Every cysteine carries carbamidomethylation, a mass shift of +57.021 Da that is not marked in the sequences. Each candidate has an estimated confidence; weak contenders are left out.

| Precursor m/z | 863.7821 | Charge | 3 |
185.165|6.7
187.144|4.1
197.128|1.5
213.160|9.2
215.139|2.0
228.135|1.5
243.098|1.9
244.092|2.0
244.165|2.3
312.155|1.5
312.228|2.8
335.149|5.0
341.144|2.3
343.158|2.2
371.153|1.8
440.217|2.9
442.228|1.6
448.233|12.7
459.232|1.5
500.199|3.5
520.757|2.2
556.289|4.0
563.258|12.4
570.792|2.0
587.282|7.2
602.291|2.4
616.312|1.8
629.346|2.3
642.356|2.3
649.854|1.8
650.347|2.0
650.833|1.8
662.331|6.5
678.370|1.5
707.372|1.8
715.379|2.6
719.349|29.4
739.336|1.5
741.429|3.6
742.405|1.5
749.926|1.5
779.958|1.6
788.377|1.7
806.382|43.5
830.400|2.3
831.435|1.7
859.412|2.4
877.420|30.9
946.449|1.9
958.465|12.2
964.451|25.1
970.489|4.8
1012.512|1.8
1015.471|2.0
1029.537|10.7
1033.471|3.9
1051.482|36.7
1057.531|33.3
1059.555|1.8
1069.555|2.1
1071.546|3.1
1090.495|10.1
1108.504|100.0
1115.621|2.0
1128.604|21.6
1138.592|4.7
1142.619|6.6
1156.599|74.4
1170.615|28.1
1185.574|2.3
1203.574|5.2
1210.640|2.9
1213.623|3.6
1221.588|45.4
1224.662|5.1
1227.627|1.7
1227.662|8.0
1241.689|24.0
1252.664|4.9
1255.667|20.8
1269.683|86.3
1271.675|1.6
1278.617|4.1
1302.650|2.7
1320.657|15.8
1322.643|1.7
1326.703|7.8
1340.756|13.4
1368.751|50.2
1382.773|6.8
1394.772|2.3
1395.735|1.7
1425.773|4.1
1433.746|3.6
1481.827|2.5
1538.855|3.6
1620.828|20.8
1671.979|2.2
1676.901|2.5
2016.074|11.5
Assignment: VPDQFKDQVVIVIGSSASGVDICR
Est. probability: 99%
Modifications: only the fixed ones | Chemical formula: C112H185N31O37S | Share of listed intensity explained: 79%
Matched peaks: 335.149: y2 +CR, 448.233: y3 +I, 563.258: y4 +D, 662.331: y5 +V, 719.349: y6 +G, 806.382: y7 +S, 877.420: y8 +A, 964.451: y9 +S, 1051.482: y10 +S, 1108.504: y11 +G, 1221.588: y12 +I, 1320.657: y13 +V, 1433.746: y14 +I, 197.128: b2 +VP, 312.155: b3 +D, 440.217: b4 +Q, 587.282: b5 +F, 715.379: b6 +K, 830.400: b7 +D, 958.465: b8 +Q, 1057.531: b9 +V, 1156.599: b10 +V, 1269.683: b11 +I, 1368.751: b12 +V, 1481.827: b13 +I, 1538.855: b14 +G, 788.377: y7-H2O, 859.412: y8-H2O, 946.449: y9-H2O, 1033.471: y10-H2O, 1090.495: y11-H2O, 1203.574: y12-H2O, 602.291: y12-H2O 2+, 1302.650: y13-H2O, 520.757: b9-NH3 2+, 1138.592: b10-H2O, 1252.664: b11-NH3, 1029.537: a9, 1128.604: a10, 1241.689: a11, 1340.756: a12, 185.165: internal-VI-CO, 213.160: internal-VI, 228.135: internal-QV, 244.092: internal-DQ, 312.228: internal-VVI, 341.144: internal-PDQ, 442.228: internal-DQVV, 616.312: internal-PDQFK

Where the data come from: Sample from Arabidopsis thaliana. Conditions of this sample: strain: Col-0; material: root; treatment: biotin 150 µM, 1 h; extract: streptavidin pull-down of biotinylated proteins. The proteins were cleaved with trypsin. Data were collected on Q Exactive HF. Processing: isotope clusters collapsed and converted to charge 1; other peaks left as measured.